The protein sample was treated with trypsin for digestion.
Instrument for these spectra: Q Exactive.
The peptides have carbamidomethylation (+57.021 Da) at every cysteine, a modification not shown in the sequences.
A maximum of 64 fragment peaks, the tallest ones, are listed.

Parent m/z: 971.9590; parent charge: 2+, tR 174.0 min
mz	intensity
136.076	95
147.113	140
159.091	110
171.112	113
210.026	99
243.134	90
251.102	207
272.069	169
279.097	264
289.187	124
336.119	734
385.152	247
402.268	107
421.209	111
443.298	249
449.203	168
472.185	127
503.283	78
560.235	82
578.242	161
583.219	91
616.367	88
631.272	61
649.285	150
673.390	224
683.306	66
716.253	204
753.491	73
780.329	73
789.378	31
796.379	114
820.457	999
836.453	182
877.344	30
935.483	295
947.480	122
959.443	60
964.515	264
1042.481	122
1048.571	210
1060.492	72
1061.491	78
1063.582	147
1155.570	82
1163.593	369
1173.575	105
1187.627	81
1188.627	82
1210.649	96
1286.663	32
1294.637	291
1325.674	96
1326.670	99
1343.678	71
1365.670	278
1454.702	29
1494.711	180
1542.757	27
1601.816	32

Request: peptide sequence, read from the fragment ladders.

The precursor sits at m/z 971.9590 with charge 2+, so the neutral mass is 1941.903 Da.

y series, C-terminal end first, starting from the mass of water plus a proton (19.018):
y1 147.113: +128.095 = K
y3 289.187: +142.074 = maybe A + A
y4 402.268: +113.081 = L/I
y ion 820.457: +418.189 = a stretch of undetermined residues
y ion 935.483: +115.026 = D
y ion 1048.571: +113.088 = L/I
y ion 1163.593: +115.022 = D
y ion 1294.637: +131.044 = M
y ion 1365.670: +71.033 = A
y ion 1494.711: +129.041 = E
Between the last y ion and the whole peptide (MH+): 448.20 = a stretch of undetermined residues

With a proton (1.007) as the starting point, the b ladder from the N-terminus reads:
b2 279.097: +278.090 = a gap consistent with D + Y, or F + M, or M + M(+15.99)
b3 336.119: +57.022 = G
b4 449.203: +113.084 = L/I
b5 578.242: +129.039 = E
b6 649.285: +71.043 = A
b7 780.329: +131.044 = M

From these steps alone: <gap 278.090>GLEAMDLD<gap 418.189>L<gap 142.074>K. L is written for L/I.

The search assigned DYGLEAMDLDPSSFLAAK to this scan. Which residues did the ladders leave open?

The gap of 278.090 is DY, calculated 278.090.
The gap of 418.189 is PSSF, calculated 418.185.
The gap of 142.074 is AA, calculated 142.074.
The whole peptide comes to 1941.903 Da, against 1941.903 measured.

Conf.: very strong
Peak identities: 136.076 -> immonium Y | 147.113 -> y1 | 171.112 -> int GL | 243.134 -> int LE | 251.102 -> a2 | 279.097 -> b2 | 289.187 -> y3 | 336.119 -> b3 | 402.268 -> y4 | 421.209 -> a4 | 449.203 -> b4 | 560.235 -> b5-H2O | 578.242 -> b5 | 631.272 -> b6-H2O | 649.285 -> b6 | 780.329 -> b7 | 820.457 -> y8 | 877.344 -> b8-H2O | 935.483 -> y9 | 1048.571 -> y10 | 1163.593 -> y11 | 1294.637 -> y12 | 1365.670 -> y13 | 1494.711 -> y14